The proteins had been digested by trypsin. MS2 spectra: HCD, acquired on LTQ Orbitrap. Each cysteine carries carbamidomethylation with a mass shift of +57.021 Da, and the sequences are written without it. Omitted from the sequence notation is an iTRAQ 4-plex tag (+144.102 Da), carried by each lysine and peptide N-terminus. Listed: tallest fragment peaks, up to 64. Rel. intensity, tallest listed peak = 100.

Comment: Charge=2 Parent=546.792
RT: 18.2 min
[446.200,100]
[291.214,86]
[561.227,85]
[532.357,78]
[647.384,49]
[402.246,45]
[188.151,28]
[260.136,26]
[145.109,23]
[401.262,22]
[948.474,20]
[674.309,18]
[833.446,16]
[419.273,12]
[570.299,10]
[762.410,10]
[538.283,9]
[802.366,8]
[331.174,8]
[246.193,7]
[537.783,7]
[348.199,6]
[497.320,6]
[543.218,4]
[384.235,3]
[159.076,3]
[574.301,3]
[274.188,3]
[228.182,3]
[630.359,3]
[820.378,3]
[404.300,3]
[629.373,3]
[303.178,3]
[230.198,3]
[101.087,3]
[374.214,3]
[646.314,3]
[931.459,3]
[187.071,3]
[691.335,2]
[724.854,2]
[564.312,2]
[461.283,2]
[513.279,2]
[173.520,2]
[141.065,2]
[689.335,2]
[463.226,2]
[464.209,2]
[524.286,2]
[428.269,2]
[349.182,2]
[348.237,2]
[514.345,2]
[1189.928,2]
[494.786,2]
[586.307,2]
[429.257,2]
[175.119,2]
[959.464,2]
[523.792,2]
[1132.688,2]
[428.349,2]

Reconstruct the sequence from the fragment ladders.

Neutral precursor mass: 1091.569 Da, from m/z 546.792 at charge 2+.

y series, read from the C-terminus, beginning at water plus a proton (19.018):
y1 291.214: +272.196 = K(+144.10)
y2 419.273: +128.059 = Q
y3 532.357: +113.084 = L/I
y4 647.384: +115.027 = D
y5 762.410: +115.026 = D
y6 833.446: +71.036 = A
Delta (MH+ - last y): 259.13 = D with the terminal +144.10

Take a proton (1.007) as the start and read the b series from the N-terminus:
b1 260.136: +259.129 = D with the terminal +144.10
b2 331.174: +71.038 = A
b3 446.200: +115.026 = D
b4 561.227: +115.027 = D
b5 674.309: +113.082 = L/I
b6 802.366: +128.057 = Q
Mass difference, last b ion to MH+ minus H2O: 272.20 = K(+144.10)

For the matched peptide, DADDLQK, the calculated mass is 1091.570 Da. The masses do not tell L from I, so that choice is not read from the ladders.

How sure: 0.99
Labelled peaks: b3 = 446.200 | y1 = 291.214 | b4 = 561.227 | y3 = 532.357 | y4 = 647.384 | y2-NH3 = 402.246 | b1 = 260.136 | tag ion = 145.109 | y2-H2O = 401.262 | b5 = 674.309 | y6 = 833.446 | y2 = 419.273 | y5 = 762.410 | p-NH3 2+ = 538.283 | b6 = 802.366 | b2 = 331.174 | p-H2O 2+ = 537.783 | b4-H2O = 543.218 | internal AD-CO = 159.076 | y1-NH3 = 274.188 | y4-NH3 = 630.359 | y4-H2O = 629.373 | a2 = 303.178 | a5 = 646.314 | internal AD = 187.071 | y3-H2O = 514.345